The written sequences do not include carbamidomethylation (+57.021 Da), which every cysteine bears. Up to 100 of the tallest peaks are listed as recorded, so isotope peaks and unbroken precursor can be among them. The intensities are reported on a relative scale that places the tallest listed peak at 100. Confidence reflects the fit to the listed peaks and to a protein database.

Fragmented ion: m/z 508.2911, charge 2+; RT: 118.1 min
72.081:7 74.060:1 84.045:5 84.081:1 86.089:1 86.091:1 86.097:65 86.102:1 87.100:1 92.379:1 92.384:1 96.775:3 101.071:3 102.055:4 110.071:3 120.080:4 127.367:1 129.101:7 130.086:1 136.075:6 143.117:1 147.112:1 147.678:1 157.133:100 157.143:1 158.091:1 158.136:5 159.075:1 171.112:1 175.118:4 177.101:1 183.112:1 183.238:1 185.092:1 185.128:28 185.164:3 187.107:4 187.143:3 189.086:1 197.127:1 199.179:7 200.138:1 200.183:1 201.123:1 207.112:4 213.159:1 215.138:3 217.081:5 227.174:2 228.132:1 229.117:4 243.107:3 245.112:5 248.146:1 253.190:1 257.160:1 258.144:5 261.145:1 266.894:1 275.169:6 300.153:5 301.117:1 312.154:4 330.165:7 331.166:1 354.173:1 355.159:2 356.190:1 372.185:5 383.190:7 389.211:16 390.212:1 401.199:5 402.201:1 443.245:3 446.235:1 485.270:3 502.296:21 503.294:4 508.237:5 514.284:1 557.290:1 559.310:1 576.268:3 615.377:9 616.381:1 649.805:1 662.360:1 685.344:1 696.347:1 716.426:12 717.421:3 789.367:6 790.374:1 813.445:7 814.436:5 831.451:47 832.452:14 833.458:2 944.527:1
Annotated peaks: 147.112: y_1, 275.169: y_2, 389.211: y_3, 502.296: y_4, 615.377: y_5, 716.426: y_6, 831.451: y_7, 944.527: y_8, 185.128: b_2, 300.153: b_3, 401.199: b_4, 514.284: b_5, 129.101: y_1-H2O, 130.086: y_1-NH3, 257.160: y_2-H2O, 258.144: y_2-NH3, 372.185: y_3-NH3, 485.270: y_4-NH3, 813.445: y_7-H2O, 383.190: b_4-H2O, 157.133: a_2, 187.143: TI-CO internal, 189.086: DT-CO internal, 197.127: TI-H2O internal, 199.179: IL-CO internal, 200.138: LN-CO internal, 201.123: ID-CO internal, 215.138: TI internal, 217.081: DT internal, 227.174: IL internal, 228.132: LN internal, 229.117: ID internal, 243.107: NQ internal, 312.154: IDT-H2O internal, 330.165: IDT internal, 356.190: LNQ internal, 443.245: IDTI internal, 74.060: immonium T, 84.045: immonium Q-NH3, 84.081: immonium K-NH3, 86.097: immonium L/I, 101.071: immonium Q, 87.100: immonium L/I iso1, 158.136: a_2 iso1, 200.183: IL-CO internal iso1, 331.166: IDT internal iso1, 390.212: y_3 iso1, 402.201: b_4 iso1, 616.381: y_5 iso1, 832.452: y_7 iso1, 833.458: y_7 iso2
Call: AIDTILNQK [tentative] / AIDTIINQK [tentative]
Leucine and isoleucine cannot be told apart here.

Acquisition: Experimental condition: organism: Synechococcus; treatment: cyanophage infection. The digestion used trypsin. The instrument in this experiment was Q Exactive; ions were fragmented by HCD.